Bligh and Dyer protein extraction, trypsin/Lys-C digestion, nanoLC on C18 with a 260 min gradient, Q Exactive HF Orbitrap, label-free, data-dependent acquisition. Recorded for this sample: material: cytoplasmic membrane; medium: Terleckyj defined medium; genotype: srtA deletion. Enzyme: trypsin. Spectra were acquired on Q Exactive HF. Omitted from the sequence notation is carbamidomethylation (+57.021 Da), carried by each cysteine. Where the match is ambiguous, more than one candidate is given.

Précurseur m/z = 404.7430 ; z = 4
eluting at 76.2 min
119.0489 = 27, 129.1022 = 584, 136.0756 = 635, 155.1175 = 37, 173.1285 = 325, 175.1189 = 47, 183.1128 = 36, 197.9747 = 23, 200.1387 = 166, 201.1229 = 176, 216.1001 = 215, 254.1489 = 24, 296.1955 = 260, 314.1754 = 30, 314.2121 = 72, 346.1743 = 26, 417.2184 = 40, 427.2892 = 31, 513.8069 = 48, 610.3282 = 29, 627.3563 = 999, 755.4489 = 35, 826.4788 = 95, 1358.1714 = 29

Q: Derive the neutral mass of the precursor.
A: Take the m/z, subtract 1.00728, multiply what remains by 4, and you get 1614.943 Da.

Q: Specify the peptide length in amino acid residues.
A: The peptide is 14 residues long.

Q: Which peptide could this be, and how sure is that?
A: LSLLYSLAKPLNQR
Assignment confidence: confident

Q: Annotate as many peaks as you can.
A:
* 136.0756 = Y immonium
* 173.1285 = a2
* 175.1189 = y1
* 183.1128 = b2-H2O
* 200.1387 = AK internal
* 201.1229 = b2
* 296.1955 = b3-H2O
* 314.2121 = b3
* 417.2184 = y3
* 427.2892 = b4
* 513.8069 = y9²⁺
* 610.3282 = y5-NH3
* 627.3563 = y5
* 755.4489 = y6
* 826.4788 = y7

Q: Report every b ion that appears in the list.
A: b2, b3 and b4.

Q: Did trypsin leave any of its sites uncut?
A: Count: 0.

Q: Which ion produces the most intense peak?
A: You are looking at y5 at m/z 627.3563, which corresponds to the last 5 residues (PLNQR), charge 1+.